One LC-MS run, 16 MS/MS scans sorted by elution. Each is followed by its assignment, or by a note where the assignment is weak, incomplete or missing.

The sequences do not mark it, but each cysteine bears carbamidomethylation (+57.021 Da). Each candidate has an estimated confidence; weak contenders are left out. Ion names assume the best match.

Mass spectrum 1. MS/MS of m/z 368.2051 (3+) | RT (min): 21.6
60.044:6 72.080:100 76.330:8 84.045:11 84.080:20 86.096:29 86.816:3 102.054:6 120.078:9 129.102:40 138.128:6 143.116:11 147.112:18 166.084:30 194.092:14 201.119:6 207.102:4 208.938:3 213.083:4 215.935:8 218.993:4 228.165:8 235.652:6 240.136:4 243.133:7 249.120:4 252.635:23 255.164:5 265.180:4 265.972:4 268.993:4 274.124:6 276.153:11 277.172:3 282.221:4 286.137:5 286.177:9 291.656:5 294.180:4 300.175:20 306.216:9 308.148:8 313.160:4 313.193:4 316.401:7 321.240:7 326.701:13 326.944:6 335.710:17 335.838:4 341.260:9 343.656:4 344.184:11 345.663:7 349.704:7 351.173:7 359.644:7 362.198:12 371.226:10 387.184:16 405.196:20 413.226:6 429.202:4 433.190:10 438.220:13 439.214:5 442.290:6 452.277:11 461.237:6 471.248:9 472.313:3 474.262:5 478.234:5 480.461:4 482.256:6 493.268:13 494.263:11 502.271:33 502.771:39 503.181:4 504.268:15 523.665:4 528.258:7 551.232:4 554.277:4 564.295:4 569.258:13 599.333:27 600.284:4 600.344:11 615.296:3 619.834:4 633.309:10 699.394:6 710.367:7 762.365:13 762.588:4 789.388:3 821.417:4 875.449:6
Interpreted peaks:
ion	m/z
y1 +K	147.112
y2 +E	276.153
y3 +E	405.196
y4 +V	504.268
y4 2+	252.635
y5 +E	633.309
y6 +E	762.365
y7 +I	875.449
y7 2+	438.220
y8 2+ +K	502.271
b3 +VKI	341.260
b4 2+ +E	235.652
b5 +E	599.333
b5 2+	300.175
b6 2+ +V	349.704
y1-H2O	129.102
y3-H2O	387.184
y5-H2O	615.296
y5-H2O 2+	308.148
y8-H2O 2+	493.268
b5-NH3 2+	291.656
prec-H2O 3+	362.198
internal IE	243.133
internal KIE	371.226
immonium V	72.080
immonium E-H2O	84.045
immonium K-NH3	84.080
immonium L/I	86.096
immonium E	102.054
y8 2+ isotope	502.771
Ranking: {"VKIEEVEEK": 0.99}

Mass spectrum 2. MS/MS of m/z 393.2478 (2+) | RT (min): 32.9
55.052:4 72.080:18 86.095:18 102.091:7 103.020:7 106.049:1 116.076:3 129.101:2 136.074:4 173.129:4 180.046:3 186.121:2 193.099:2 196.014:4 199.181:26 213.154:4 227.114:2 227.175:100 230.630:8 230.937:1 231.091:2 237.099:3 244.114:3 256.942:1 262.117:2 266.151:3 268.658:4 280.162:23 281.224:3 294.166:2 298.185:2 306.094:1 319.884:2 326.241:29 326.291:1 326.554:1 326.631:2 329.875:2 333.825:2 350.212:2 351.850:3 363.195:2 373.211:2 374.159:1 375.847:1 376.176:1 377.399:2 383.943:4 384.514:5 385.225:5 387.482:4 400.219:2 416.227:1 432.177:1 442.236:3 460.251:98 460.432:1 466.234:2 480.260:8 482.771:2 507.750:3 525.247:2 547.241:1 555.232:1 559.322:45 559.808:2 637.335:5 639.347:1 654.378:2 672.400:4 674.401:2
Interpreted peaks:
ion	m/z
y3 +TSR	363.195
y4 +P	460.251
y4 2+	230.630
y5 +V	559.322
y5 2+	280.162
y6 +L	672.400
b2 +LL	227.175
b3 +V	326.241
y4-H2O	442.236
a2	199.181
immonium V	72.080
immonium L/I	86.095
Ranking: {"LLVPTSR": 0.70, "anything else": 0.30}

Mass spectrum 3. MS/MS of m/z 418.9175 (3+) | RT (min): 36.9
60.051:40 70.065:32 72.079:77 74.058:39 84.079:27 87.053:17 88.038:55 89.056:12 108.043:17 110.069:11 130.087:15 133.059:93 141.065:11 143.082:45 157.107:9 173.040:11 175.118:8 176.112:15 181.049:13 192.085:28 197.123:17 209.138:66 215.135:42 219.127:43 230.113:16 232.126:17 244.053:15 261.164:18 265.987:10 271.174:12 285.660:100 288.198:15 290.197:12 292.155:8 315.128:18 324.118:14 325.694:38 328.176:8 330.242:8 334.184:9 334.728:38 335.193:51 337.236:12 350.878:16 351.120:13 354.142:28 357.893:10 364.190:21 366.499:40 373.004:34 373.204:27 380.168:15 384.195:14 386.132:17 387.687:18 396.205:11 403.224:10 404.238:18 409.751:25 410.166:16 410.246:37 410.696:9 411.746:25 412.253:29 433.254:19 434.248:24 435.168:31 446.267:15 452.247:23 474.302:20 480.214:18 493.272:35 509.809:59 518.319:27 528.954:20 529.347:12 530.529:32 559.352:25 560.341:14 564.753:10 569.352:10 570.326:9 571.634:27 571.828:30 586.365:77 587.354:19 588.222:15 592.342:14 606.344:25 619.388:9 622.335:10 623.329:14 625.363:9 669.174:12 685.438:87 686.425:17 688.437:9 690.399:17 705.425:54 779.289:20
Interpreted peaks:
ion	m/z
y1 +R	175.118
y2 +I	288.198
y5 +GAL	529.347
y6 +G	586.365
y7 +V	685.438
y8 2+ +H	411.746
y10 2+ +PV	509.809
y11 2+ +V	559.352
b3 +HVP	334.184
b4 +V	433.254
b5 +H	570.326
b5 2+	285.660
b6 2+ +V	335.193
y1-H2O	157.107
y2-NH3	271.174
y6-NH3	569.352
b2-H2O	219.127
a2	209.138
immonium P	70.065
immonium V	72.079
immonium H	110.069
Ranking: {"HVPVHVGGALIR": 0.99}

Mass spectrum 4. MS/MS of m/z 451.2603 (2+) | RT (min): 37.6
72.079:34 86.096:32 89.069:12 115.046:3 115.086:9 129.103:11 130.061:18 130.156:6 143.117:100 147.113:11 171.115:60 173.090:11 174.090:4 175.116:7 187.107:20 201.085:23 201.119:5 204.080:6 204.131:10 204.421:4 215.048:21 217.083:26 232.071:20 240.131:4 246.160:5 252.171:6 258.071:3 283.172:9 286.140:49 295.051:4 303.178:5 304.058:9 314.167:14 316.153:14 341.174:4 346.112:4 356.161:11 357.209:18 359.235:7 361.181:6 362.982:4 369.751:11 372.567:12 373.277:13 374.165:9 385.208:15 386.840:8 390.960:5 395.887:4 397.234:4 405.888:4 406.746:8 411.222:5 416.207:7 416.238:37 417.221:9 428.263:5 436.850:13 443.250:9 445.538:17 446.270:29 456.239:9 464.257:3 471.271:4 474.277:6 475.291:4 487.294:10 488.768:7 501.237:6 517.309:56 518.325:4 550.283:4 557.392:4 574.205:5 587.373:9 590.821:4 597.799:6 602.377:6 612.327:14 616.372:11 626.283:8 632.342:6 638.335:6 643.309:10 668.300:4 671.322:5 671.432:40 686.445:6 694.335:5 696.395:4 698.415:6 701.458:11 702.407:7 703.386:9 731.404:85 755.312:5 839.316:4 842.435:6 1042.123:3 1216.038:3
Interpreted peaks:
ion	m/z
y1 +R	175.116
y2 +A	246.160
y3 +L	359.235
y4 +S	446.270
y5 +A	517.309
y6 +V	616.372
y7 +D	731.404
b2 +AV	171.115
b3 +D	286.140
b4 +V	385.208
b5 +A	456.239
y4-H2O	428.263
a2	143.117
immonium V	72.079
immonium L/I	86.096
Ranking: {"AVDVASLAR": 0.99}

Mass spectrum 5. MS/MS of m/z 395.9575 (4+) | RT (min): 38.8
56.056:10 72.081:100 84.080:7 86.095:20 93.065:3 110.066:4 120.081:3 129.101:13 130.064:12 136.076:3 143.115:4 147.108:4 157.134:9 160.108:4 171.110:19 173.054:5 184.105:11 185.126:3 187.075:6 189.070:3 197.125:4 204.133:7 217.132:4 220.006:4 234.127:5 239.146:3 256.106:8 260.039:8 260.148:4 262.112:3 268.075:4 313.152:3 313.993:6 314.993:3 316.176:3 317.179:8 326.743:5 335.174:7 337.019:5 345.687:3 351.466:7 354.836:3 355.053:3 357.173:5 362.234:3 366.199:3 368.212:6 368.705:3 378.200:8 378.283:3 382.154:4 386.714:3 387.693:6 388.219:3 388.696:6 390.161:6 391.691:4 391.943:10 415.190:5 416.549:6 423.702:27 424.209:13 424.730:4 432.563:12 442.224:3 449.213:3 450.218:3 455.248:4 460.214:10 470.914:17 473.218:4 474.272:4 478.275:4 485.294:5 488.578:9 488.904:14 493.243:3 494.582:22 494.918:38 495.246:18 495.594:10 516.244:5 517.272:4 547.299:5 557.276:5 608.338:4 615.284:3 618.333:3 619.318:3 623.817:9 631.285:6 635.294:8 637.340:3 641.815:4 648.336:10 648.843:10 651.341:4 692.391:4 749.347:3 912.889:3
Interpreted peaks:
ion	m/z
y2 +GK	204.133
y3 +M	335.174
y4 +N	449.213
y5 +W	635.294
y6 +N	749.347
y7 2+ +P	423.702
y11 2+	648.336
y11 3+	432.563
y13 3+ +AD	494.582
b2 +VA	171.110
b4 +DA	357.173
b7 2+ +LKH	368.212
b9 3+ +PN	316.176
b10 3+ +W	378.200
b11 2+ +N	623.817
y1-H2O	129.101
y7-NH3 2+	415.190
immonium V	72.081
immonium K-NH3	84.080
immonium L/I	86.095
y13 3+ isotope	494.918
y11 2+ isotope	648.843
Ranking: {"VADALKHPNWNMGK": 0.99}

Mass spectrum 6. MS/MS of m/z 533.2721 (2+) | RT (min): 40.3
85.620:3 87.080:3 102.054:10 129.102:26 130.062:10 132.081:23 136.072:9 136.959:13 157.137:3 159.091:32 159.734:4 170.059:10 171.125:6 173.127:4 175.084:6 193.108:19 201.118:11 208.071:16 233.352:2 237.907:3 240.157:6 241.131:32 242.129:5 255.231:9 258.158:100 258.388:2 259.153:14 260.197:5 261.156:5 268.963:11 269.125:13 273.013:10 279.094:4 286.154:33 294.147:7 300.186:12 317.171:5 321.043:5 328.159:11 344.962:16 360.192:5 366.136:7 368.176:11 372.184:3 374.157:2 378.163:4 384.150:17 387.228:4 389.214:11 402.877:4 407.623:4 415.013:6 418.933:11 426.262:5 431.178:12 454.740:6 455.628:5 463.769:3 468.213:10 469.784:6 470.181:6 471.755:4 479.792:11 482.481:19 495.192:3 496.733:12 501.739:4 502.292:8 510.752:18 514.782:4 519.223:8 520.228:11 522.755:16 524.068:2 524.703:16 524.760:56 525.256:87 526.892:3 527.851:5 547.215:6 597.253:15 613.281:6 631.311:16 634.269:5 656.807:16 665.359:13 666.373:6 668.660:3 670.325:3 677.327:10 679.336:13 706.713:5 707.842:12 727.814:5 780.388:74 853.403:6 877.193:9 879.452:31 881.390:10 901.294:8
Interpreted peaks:
ion	m/z
y2 +NK	261.156
y3 +Q	389.214
y4 +I	502.292
y5 +Y	665.359
y6 +D	780.388
y7 +V	879.452
b2 +WV	286.154
b5 +DYI	677.327
y1-H2O	129.102
y3-NH3	372.184
a2	258.158
prec-NH3 2+	524.760
internal VDY	378.163
immonium W	159.091
Ranking: {"WVDYIQNK": 0.99}

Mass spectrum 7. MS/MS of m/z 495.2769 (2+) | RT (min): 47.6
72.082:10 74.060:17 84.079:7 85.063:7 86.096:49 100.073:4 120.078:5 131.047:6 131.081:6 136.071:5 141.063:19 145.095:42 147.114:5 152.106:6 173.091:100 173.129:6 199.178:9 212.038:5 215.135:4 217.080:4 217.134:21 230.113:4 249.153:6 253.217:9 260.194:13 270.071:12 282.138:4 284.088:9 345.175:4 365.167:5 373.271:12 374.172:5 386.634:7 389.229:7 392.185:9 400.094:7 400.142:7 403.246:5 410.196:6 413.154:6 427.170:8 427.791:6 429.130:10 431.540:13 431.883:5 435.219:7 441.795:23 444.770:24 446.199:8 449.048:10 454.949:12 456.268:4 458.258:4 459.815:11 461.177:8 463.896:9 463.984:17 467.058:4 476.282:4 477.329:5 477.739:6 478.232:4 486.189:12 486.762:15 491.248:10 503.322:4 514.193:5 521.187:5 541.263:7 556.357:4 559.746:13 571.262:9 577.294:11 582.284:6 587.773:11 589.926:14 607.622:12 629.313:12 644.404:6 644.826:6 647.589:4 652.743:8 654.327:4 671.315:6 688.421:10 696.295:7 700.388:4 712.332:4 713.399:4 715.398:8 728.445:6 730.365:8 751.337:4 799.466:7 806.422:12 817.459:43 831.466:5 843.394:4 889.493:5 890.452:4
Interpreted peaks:
ion	m/z
y1 +K	147.114
y2 +L	260.194
y6	688.421
y7 +E	817.459
b2 +TA	173.091
b7	730.365
y7-H2O	799.466
a1	74.060
a2	145.095
prec-NH3 2+	486.762
immonium K-NH3	84.079
immonium L/I	86.096
Ranking: {"TAESIDILK": 0.80, "anything else": 0.20}

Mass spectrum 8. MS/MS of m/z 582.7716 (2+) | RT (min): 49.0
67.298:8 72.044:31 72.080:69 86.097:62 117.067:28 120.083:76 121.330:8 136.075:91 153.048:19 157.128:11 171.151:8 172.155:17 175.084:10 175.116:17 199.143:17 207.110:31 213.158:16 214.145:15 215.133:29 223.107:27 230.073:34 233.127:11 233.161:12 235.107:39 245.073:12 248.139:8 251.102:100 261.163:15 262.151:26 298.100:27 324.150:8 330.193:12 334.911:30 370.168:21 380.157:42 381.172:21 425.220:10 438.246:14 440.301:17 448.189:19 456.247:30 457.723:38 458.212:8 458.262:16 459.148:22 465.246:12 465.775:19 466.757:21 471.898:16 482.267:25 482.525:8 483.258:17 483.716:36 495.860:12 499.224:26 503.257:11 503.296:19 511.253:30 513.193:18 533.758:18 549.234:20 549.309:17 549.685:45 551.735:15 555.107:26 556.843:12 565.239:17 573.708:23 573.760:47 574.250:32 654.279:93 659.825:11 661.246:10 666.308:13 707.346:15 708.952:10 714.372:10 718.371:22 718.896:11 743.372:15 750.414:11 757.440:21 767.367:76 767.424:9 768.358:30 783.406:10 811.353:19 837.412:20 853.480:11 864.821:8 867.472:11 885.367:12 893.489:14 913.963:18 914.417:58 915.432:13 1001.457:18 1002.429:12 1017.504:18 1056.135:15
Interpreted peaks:
ion	m/z
y1 +R	175.116
y2 +S	262.151
y3 +Y	425.220
y5 +DN	654.279
y6 +L	767.367
y7 2+ +F	457.723
y8 +S	1001.457
b2 +YS	251.102
b4 +FL	511.253
b3-H2O	380.157
b7-H2O	885.367
a2	223.107
a4	483.258
prec-H2O 2+	573.760
prec-NH3 2+	574.250
immonium L/I	86.097
immonium F	120.083
immonium Y	136.075
Ranking: {"YSFLDNYSR": 0.99}

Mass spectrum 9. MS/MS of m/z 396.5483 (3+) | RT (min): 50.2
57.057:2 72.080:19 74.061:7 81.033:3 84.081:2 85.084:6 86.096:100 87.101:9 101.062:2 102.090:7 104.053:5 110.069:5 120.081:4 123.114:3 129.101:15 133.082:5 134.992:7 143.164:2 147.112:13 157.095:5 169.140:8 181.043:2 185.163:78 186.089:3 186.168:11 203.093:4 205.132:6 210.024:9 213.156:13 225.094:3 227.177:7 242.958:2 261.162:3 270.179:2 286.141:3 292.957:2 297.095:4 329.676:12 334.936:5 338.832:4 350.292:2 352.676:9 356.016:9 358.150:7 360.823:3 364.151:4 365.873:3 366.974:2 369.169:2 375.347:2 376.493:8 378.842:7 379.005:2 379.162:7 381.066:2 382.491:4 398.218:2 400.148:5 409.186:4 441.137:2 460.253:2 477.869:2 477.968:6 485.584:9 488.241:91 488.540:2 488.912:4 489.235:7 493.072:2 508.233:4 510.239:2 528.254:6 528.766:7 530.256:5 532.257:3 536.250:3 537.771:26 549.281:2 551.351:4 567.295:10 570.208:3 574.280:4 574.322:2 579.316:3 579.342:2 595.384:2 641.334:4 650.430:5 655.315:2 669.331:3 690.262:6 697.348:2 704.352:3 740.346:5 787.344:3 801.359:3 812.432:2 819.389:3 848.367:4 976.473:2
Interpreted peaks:
ion	m/z
y1 +K	147.112
y1 2+	74.061
y4 +FLC	567.295
y5 +H	704.352
y5 2+	352.676
y6 +D	819.389
y8 2+ +GV	488.241
y9 2+ +V	537.771
b2 +IV	213.156
b3 +G	270.179
y1-H2O	129.101
y4-H2O	549.281
y6-H2O	801.359
y9-H2O 2+	528.766
a2	185.163
internal VG	157.095
internal HFL	398.218
immonium V	72.080
immonium K-NH3	84.081
immonium L/I	86.096
immonium H	110.069
immonium F	120.081
a2 isotope	186.168
Ranking: {"IVGVDHFLCK": 0.99}

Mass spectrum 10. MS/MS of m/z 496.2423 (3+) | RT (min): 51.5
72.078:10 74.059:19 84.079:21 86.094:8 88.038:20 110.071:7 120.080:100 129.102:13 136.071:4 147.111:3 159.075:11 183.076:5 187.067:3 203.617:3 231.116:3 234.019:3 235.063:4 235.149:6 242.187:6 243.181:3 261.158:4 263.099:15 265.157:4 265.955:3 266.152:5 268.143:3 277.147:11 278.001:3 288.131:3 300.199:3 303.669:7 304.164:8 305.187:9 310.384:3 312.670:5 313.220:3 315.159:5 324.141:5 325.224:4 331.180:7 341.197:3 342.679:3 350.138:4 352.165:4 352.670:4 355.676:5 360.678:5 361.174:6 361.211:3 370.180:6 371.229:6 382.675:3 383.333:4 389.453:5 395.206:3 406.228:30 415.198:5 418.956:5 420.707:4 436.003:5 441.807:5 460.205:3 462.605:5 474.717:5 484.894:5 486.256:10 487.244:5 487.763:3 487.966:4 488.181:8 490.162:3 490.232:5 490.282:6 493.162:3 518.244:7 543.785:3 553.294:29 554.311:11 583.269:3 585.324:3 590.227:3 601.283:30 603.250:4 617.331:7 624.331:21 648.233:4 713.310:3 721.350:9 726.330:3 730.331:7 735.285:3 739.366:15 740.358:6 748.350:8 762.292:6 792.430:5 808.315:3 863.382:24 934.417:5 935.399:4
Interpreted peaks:
ion	m/z
y1 +K	147.111
y1 2+	74.059
y3 +AS	305.187
y4 +T	406.228
y4 2+	203.617
y5 +F	553.294
y5 2+	277.147
y6 +A	624.331
y6 2+	312.670
y7 +D	739.366
y7 2+	370.180
b2 +KL	242.187
b3 +E	371.229
b4 +D	486.256
b5 +D	601.283
b6 +F	748.350
b7 +D	863.382
b8 +A	934.417
y1-H2O	129.102
y5-H2O 2+	268.143
y6-H2O 2+	303.669
y6-NH3 2+	304.164
y7-H2O	721.350
y7-H2O 2+	361.174
b5-H2O	583.269
b6-H2O	730.331
prec-H2O 3+	490.232
internal AS	159.075
immonium L/I	86.094
immonium D	88.038
immonium F	120.080
Ranking: {"KLEDDFDAFTASK": 0.99}

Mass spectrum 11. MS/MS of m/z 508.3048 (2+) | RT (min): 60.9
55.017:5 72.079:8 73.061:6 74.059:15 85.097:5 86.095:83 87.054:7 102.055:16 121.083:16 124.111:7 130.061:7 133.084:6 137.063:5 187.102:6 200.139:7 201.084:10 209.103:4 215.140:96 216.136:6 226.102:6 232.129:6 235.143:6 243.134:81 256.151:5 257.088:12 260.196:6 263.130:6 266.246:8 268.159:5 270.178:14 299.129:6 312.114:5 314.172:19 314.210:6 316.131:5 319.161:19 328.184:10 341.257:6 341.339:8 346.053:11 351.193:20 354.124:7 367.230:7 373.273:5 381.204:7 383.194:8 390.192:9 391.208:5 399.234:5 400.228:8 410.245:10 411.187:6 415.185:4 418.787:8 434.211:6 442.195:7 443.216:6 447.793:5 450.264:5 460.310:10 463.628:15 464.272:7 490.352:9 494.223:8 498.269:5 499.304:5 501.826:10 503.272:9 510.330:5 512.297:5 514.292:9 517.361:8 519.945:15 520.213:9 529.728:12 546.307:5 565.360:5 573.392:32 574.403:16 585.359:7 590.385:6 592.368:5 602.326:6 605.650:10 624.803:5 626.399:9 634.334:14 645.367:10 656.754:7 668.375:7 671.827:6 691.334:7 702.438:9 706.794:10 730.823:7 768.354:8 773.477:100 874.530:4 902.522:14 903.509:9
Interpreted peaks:
ion	m/z
y2 +LK	260.196
y4 +SL	460.310
y5 +L	573.392
y6 +E	702.438
y7 +A	773.477
y8 +E	902.522
b2 +LE	243.134
b3 +A	314.172
b4 +E	443.216
a2	215.140
prec-H2O 2+	499.304
internal LSL	314.210
immonium L/I	86.095
immonium E	102.055
Ranking: {"LEAELSLLK": 0.99}

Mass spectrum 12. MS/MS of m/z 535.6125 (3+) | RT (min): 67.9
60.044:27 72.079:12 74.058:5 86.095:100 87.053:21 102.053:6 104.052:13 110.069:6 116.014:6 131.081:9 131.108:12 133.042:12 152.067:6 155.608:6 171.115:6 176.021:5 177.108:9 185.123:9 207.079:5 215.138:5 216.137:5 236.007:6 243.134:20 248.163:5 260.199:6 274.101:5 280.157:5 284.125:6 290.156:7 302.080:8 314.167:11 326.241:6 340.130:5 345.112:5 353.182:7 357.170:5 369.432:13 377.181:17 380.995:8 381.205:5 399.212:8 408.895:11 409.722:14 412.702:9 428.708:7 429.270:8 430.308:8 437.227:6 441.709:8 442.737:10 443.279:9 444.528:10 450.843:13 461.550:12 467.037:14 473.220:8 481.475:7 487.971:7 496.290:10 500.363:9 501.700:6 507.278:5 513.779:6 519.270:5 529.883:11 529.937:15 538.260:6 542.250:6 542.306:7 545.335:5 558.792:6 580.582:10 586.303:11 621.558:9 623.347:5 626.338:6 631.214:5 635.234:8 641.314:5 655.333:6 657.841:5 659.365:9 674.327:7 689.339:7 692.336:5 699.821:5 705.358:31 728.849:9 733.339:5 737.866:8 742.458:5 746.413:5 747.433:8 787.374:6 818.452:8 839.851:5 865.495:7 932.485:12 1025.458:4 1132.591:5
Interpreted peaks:
ion	m/z
y2 +LK	260.199
y4 +GI	430.308
y5 +D	545.335
y6 +C	705.358
y6 2+	353.182
y7 +I	818.452
y7 2+	409.722
y8 +N	932.485
y10 +LS	1132.591
b2 +IE	243.134
b4 +TE	473.220
b5 +L	586.303
b7 +SN	787.374
y13-NH3 2+	737.866
b6-H2O	655.333
a2	215.138
prec-NH3 3+	529.937
immonium S	60.044
immonium L/I	86.095
immonium C(cam)	133.042
Ranking: {"IETELSNICDGILK": 0.99}

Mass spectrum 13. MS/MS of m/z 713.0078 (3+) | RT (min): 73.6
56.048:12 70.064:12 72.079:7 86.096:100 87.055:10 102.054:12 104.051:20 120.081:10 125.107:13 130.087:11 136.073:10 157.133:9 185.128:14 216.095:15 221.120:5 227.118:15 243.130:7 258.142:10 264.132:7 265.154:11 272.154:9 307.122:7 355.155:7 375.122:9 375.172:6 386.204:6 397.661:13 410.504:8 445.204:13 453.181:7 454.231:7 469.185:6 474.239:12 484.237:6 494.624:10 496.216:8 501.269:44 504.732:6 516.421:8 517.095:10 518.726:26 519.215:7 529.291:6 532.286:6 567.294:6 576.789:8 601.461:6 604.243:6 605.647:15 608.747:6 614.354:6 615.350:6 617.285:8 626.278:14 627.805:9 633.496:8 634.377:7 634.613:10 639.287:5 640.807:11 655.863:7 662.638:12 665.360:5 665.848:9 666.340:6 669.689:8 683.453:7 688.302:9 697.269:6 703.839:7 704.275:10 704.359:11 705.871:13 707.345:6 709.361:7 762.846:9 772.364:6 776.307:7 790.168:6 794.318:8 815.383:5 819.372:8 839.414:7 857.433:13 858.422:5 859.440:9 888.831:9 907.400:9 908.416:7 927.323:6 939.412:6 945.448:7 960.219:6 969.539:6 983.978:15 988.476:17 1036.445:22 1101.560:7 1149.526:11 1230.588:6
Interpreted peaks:
ion	m/z
y4	501.269
y5 +L	614.354
y7 +EN	857.433
y8 +M	988.476
y9 +I	1101.560
y10 +E	1230.588
b6	794.318
b6 2+	397.661
b7 +I	907.400
b8 +E	1036.445
b8 2+	518.726
b9 +I	1149.526
y1-NH3	130.087
y2-H2O	258.142
y3-H2O	386.204
y4-NH3	484.237
y7-H2O	839.414
b6-H2O	776.307
b7-H2O 2+	445.204
prec-NH3 3+	707.345
immonium P	70.064
immonium L/I	86.096
immonium N	87.055
immonium E	102.054
immonium M	104.051
immonium F	120.081
Ranking: {"RNDCFTIEIMENLPQEK": 0.90}

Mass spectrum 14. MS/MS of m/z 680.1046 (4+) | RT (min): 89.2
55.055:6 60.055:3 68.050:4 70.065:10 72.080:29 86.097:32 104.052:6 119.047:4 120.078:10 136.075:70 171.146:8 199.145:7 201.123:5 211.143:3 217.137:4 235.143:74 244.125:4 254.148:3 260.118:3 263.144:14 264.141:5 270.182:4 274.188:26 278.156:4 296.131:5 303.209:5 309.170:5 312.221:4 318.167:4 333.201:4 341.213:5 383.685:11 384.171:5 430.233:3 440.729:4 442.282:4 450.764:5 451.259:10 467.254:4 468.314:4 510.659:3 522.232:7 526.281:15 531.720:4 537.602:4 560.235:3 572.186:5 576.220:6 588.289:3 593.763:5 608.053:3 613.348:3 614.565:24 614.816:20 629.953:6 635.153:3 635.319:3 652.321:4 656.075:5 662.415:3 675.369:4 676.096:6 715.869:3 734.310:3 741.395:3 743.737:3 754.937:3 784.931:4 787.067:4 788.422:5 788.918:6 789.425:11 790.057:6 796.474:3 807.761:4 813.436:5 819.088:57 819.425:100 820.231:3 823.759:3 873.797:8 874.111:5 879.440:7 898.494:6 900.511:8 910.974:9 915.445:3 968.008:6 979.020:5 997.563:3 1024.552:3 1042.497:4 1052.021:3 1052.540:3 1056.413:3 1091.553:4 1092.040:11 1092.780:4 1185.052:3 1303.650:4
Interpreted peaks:
ion	m/z
y2 +VR	274.188
y12 2+	788.918
y12 3+	526.281
y14 2+ +MI	910.974
y18 3+	743.737
y20 3+ +PE	819.088
b2 +VY	263.144
b7-H2O 2+	383.685
b8-H2O	879.440
a2	235.143
internal IP	211.143
internal PEGTH	522.232
internal PEGTHI	635.319
immonium P	70.065
immonium V	72.080
immonium L/I	86.097
immonium M	104.052
immonium F	120.078
immonium Y	136.075
y12 2+ isotope	789.425
y20 3+ isotope	819.425
Ranking: {"VYPEGTHIMIPWFERPVIYDVR": 0.60, "anything else": 0.40}

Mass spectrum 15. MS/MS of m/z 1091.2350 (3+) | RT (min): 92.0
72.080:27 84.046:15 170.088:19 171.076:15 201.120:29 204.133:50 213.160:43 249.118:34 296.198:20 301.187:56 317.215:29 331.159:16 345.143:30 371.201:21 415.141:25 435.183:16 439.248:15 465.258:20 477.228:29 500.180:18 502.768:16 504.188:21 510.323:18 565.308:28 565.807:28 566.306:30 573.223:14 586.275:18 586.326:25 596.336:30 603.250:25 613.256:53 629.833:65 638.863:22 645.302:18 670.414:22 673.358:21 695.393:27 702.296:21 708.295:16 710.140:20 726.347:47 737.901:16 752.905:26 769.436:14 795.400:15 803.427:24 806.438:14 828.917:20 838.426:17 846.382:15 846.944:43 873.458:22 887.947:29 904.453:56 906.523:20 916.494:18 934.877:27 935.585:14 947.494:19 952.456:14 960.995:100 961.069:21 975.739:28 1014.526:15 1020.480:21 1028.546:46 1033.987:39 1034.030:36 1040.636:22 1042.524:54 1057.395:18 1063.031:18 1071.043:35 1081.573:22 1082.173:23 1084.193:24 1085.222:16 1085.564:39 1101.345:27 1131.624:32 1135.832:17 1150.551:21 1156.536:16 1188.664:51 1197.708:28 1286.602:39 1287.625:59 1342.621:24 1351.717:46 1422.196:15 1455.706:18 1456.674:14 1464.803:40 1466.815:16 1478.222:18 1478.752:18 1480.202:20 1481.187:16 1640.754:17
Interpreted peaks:
ion	m/z
y2 +GK	204.133
y3 +L	317.215
y10	1131.624
y11 +G	1188.664
y12 +Y	1351.717
y13 +I	1464.803
b9 2+	465.258
b10 +V	1028.546
b11 2+ +T	565.308
b13 2+ +FL	695.393
b14 2+ +D	752.905
b15 2+ +T	803.427
b16 2+ +S	846.944
b17 2+ +D	904.453
b18 2+ +I	960.995
b19 2+ +Y	1042.524
b20 2+ +G	1071.043
b27 2+	1478.222
y7-NH3	769.436
y11-NH3 2+	586.326
y19-H2O 2+	1063.031
b12-H2O 2+	629.833
b16-NH3 2+	838.426
b19-NH3 2+	1034.030
prec-H2O 3+	1085.222
prec-NH3 3+	1085.564
internal TNE	345.143
immonium V	72.080
immonium E-H2O	84.046
b11 2+ isotope	565.807
b11 2+ 2nd isotope	566.306
Ranking: {"LIHHAVNSGVTFLDTSDIYGPFTNEILLGK": 0.90}

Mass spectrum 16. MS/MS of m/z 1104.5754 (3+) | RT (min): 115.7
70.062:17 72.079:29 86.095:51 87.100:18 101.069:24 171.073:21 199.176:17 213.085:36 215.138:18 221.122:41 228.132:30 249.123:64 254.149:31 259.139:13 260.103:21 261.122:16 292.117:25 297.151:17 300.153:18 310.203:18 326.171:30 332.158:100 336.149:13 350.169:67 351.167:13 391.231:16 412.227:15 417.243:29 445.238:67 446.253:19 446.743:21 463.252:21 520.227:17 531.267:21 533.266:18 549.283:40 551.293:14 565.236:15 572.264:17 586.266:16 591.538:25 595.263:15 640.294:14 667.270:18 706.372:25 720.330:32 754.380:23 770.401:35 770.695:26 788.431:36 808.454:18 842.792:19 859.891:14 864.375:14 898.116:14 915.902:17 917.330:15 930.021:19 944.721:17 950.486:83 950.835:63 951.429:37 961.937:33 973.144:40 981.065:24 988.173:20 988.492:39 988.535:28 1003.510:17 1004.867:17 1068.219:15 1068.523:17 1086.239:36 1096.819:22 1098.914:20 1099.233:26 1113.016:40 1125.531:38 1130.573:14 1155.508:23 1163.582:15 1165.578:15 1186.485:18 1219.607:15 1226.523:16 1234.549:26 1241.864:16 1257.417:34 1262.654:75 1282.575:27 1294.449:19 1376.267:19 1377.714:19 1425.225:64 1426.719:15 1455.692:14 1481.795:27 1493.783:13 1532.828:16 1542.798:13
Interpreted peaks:
ion	m/z
y3 +HQK	412.227
y4 +H	549.283
y14 2+	808.454
y22 2+	1262.654
y25 2+ +PDL	1425.225
y26 2+ +L	1481.795
b2 +TF	249.123
b3 +T	350.169
b4 +L	463.252
b7 +PDL	788.431
b10 +PYD	1163.582
b3-H2O	332.158
b4-H2O	445.238
b7-H2O	770.401
prec-NH3 3+	1098.914
internal LPD	326.171
internal PYDYGA	667.270
immonium V	72.079
immonium L/I	86.095
immonium Q	101.069
Ranking: {"TFTLPDLPYDYGALEPVISAEIMLLHHQK": 0.90}

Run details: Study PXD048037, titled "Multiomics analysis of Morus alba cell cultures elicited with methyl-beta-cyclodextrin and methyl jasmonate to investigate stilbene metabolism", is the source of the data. The sample material stems from Morus alba. Experimental condition: material: suspension culture cells; extract: total protein, phenol extraction, tryptic digest; time: 72 h. Proteolysis: trypsin. Spectra were acquired by CID fragmentation; the instrument was 6550 iFunnel Q-TOF LC/MS.